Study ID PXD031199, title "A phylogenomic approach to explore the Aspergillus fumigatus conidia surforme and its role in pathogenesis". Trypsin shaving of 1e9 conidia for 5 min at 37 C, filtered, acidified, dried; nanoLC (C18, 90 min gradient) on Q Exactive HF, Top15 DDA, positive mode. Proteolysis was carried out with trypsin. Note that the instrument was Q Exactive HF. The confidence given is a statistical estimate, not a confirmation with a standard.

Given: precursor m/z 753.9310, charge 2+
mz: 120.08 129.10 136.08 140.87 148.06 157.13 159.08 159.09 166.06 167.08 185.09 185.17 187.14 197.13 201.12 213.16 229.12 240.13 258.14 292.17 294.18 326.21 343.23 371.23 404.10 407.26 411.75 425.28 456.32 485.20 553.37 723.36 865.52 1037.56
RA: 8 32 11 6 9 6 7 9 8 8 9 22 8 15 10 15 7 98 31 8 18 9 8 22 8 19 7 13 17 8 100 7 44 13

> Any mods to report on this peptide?
No, nothing to report.

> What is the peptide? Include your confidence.
GTVLVGDPTNPPVLK
Estimated probability: 0.99

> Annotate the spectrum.
553.37 y5, 240.13 b3-18, 865.52 y8, 129.10 y1-18, 258.14 b3, 185.17 internal VL-28, 371.23 b4, 407.26 internal PPVL, 294.18 internal PPV, 456.32 y4, 213.16 internal VL, 197.13 internal PV, 1037.56 y10, 201.12 internal TV, 343.23 a4, 159.08 b2

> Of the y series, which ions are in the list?
y4, y5, y8 and y10.

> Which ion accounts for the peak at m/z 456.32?
Identity of m/z 456.32: y4 - the last 4 residues (PVLK), charge 1+.

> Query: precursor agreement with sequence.
The m/z should be 753.9299 in theory, so the error is +1.4 ppm.

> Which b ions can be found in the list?
b2, b3 and b4.